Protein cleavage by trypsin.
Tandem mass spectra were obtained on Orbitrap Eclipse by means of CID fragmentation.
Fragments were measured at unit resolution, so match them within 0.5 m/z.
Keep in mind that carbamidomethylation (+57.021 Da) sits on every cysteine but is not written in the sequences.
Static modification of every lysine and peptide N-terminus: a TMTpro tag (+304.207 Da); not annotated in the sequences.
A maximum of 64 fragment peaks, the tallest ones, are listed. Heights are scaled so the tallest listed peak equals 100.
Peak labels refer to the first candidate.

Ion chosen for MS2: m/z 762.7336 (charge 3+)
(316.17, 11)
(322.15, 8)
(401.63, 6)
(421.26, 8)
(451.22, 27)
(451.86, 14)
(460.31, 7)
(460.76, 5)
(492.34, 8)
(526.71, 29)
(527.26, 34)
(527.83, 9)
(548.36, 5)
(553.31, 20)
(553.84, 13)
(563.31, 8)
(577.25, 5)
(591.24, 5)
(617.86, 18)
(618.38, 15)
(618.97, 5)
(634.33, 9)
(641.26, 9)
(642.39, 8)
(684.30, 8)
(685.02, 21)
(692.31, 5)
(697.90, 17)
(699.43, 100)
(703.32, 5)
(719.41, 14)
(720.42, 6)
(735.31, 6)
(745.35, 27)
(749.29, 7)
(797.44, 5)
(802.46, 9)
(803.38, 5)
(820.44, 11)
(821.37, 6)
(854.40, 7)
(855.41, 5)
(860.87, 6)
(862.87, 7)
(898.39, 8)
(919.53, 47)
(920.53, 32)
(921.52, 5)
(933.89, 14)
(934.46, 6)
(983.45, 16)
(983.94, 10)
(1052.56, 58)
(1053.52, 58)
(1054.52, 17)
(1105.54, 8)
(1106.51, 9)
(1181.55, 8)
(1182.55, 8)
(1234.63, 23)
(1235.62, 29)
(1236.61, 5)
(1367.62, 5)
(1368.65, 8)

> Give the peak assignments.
{"y2+": 322.15, "y3+": 421.26, "y4+": 492.34, "y5+": 563.31, "y6+": 634.33, "y7+": 797.44, "y8+": 854.40, "y10+": 1052.56, "y10++": 527.26, "y11+": 1181.55, "y11++": 591.24, "y12+": 1367.62, "y12++": 684.30, "b3+": 719.41, "b4+": 820.44, "b5+": 919.53, "b6+": 1105.54, "b6++": 553.31, "b7+": 1234.63, "b7++": 617.86, "b10++": 745.35, "b13++": 898.39, "b14++": 933.89, "b15++": 983.45, "b4-H2O+": 802.46, "b3+ isotope": 720.42, "b4-H2O+ isotope": 803.38, "b4+ isotope": 821.37, "b5+ isotope": 920.53}

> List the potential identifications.
EWVTVWEPTGYAAAVFR
Probability correct: 0.99